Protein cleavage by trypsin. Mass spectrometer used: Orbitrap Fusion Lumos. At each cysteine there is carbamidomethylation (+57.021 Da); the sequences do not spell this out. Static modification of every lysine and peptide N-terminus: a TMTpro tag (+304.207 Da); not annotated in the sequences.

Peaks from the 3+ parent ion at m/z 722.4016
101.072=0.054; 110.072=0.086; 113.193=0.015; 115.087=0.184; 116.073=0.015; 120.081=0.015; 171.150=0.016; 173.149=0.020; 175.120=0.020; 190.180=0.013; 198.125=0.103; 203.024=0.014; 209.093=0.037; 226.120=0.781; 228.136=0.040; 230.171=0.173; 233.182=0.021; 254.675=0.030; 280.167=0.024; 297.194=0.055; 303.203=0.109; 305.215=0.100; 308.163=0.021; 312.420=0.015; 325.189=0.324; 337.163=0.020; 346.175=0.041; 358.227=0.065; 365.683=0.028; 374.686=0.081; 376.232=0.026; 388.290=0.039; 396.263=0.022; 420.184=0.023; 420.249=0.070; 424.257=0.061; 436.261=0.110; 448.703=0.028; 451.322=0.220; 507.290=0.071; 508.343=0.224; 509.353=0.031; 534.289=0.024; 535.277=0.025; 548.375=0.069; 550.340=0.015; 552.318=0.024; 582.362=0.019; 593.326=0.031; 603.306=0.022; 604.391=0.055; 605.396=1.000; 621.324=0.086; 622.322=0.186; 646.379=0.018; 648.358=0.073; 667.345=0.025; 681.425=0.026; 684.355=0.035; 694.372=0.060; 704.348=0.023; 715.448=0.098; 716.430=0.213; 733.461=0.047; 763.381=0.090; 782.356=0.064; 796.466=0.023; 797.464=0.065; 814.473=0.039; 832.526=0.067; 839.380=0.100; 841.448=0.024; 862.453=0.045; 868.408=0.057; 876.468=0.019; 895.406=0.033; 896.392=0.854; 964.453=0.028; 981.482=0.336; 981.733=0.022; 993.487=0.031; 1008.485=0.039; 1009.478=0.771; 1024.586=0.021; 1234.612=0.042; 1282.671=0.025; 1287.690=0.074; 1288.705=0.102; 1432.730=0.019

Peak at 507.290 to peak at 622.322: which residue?
The peaks are 115.032 apart, matching aspartate (D) with residue mass 115.027.

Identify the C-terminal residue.
Residue: lysine (K).

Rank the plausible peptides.
MADCGGLPQVVQPGK [0.99]

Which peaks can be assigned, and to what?
101.072 Q immonium, 198.125 PQ-28 internal, 226.120 PQ internal, 228.136 QV internal, 254.675 y2^2+, 303.203 y3^2+, 305.215 whole tag, 325.189 PQV internal, 424.257 PQVV internal, 436.261 b1, 451.322 y1, 507.290 b2, 508.343 y2, 552.318 PQVVQ internal, 605.396 y3, 622.322 b3, 715.448 y4-18, 716.430 y4-17, 733.461 y4, 782.356 b4, 832.526 y5, 839.380 b5, 868.408 a6, 896.392 b6, 981.482 a7, 1009.478 b7, 1234.612 b9, 1432.730 b11
Likely co-fragmented peptide: DLDDVMK (2+, m/z 722.41): 582.362 y2, 648.358 b3, 763.381 b4, 862.453 b5, 993.487 b6